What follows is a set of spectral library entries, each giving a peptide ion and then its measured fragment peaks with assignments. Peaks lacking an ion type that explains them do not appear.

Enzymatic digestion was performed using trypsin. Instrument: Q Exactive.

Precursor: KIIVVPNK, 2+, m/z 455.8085
101.108 2 a1
129.102 100 y1-18
130.086 6 y1-17
147.113 9 y1
214.191 3 a2
224.176 3 b2-18
225.160 2 b2-17
242.186 2 b2
244.130 3 y2-17
261.155 11 y2
326.244 6 int IIV
337.258 1 b3-18
340.198 6 y3-18
341.182 8 y3-17
355.266 2 b3
358.208 76 y3
553.406 3 b5
669.432 3 y6
Match probability: 99%

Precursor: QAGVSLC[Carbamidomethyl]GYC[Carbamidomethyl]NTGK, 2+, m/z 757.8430
101.072 16 a1
129.103 100 y1-18
130.087 11 y1-17
133.043 46 C(cam) immonium
136.076 27 Y immonium
147.113 23 y1
172.108 33 a2
182.093 21 b2-18
183.077 32 b2-17
200.103 72 b2
204.135 36 y2
216.100 8 int NT
218.060 7 int C[Carbamidomethyl]G
226.119 8 int GVS-18
239.115 41 b3-18
240.099 7 b3-17
244.128 10 int GVS
257.125 39 b3
275.082 14 int C[Carbamidomethyl]N
305.183 43 y3
338.185 13 b4-18
339.167 13 b4-17
376.130 10 int C[Carbamidomethyl]NT
381.124 21 int C[Carbamidomethyl]GY
419.226 35 y4
426.202 18 b5-17
562.237 11 y5-17
579.256 47 y5
799.337 60 y7
959.363 93 y8
1159.476 62 y10
Match probability: 99%

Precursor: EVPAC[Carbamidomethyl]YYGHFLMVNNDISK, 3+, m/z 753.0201
102.056 11 a1
110.072 45 H immonium
120.081 26 F immonium
129.102 18 y1-18
130.087 8 y1-17
133.043 13 C(cam) immonium
136.076 10 Y immonium
147.113 14 y1
201.124 100 a2
211.108 4 b2-18
216.134 8 y2-18
229.118 8 b2
234.146 39 y2
329.127 21 int PAC[Carbamidomethyl]
342.158 3 int GHF
344.121 14 int NND
347.227 10 y3
358.148 3 int YGH
443.189 7 int VNND
462.258 3 y4
690.338 12 y6
712.275 9 int PAC[Carbamidomethyl]YYG
789.409 17 y7
920.450 19 y8
1033.531 10 y9
1180.593 8 y10
1317.652 3 y11
Match probability: 99%

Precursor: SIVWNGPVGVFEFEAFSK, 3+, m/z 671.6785
120.081 100 F immonium
127.087 9 int GP-28
130.087 5 y1-17
147.113 10 y1
155.082 5 int GP
159.092 19 W immonium
173.129 67 a2
183.113 8 b2-18
201.088 5 int EA
201.125 32 b2
216.134 4 y2-18
234.145 22 y2
249.124 17 int FE-28
254.149 4 int GPV
258.161 3 int VW-28
259.109 5 int FE-18
277.119 32 int FE
286.156 6 int VW
300.192 5 b3
301.129 3 int WN
348.156 15 int FEA
358.150 4 int WNG
381.215 16 y3
388.152 6 int EFE-18
406.164 3 int EFE
424.187 4 int FEF
452.252 18 y4
477.199 3 int EFEA
581.291 9 y5
657.337 5 b6
728.363 25 y6
857.402 13 y7
1004.471 19 y8
Match probability: 99%

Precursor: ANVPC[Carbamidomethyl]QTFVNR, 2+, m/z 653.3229
112.087 1 R-17 immonium
120.081 2 F immonium
133.043 2 C(cam) immonium
158.092 7 a2
169.061 19 b2-17
175.119 9 y1
186.087 75 b2
230.095 10 int PC[Carbamidomethyl]-28
257.161 1 a3
258.091 11 int PC[Carbamidomethyl]
272.136 2 y2-17
285.156 3 b3
289.096 2 int C[Carbamidomethyl]Q
289.163 4 y2
386.148 6 int PC[Carbamidomethyl]Q
388.230 4 y3
454.213 2 y7-17^2+
487.198 2 int PC[Carbamidomethyl]QT
518.272 1 y4-17
535.299 7 y4
634.267 2 int PC[Carbamidomethyl]QTF
636.347 14 y5
746.393 2 y6-18
747.382 5 y6-17
764.404 20 y6
907.406 3 y7-17
924.434 31 y7
1004.460 8 y8-17
1021.486 100 y8
1120.551 2 y9
Match probability: 99%

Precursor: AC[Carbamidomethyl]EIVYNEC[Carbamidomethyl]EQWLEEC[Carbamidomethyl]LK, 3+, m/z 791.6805
101.071 17 Q immonium
102.056 34 E immonium
129.103 40 y1-18
130.087 22 y1-17
133.043 50 C(cam) immonium
136.076 63 Y immonium
147.113 37 y1
159.092 75 W immonium
204.080 17 a2
215.140 20 int EI-28
226.083 8 int NE-18
232.076 60 b2
243.134 22 int EI
244.094 15 int NE
258.108 7 int EQ
260.198 21 y2
262.085 11 int C[Carbamidomethyl]E-28
272.072 10 int C[Carbamidomethyl]E-18
278.114 20 int YN
290.082 60 int C[Carbamidomethyl]E
300.172 6 int WL
361.119 100 b3
372.175 6 int LEE
401.113 23 int EC[Carbamidomethyl]E-18
403.164 23 int C[Carbamidomethyl]EI
407.156 14 int YNE
418.139 9 int C[Carbamidomethyl]EQ
419.124 13 int EC[Carbamidomethyl]E
420.228 40 y3
446.209 23 a4
474.201 40 b4
531.257 13 y4-18
549.271 40 y4
573.269 18 b5
660.300 7 y5-18
678.316 62 y5
736.330 6 b6
977.484 31 y7
1088.503 16 y8-17
1234.587 6 y9
Match probability: 99%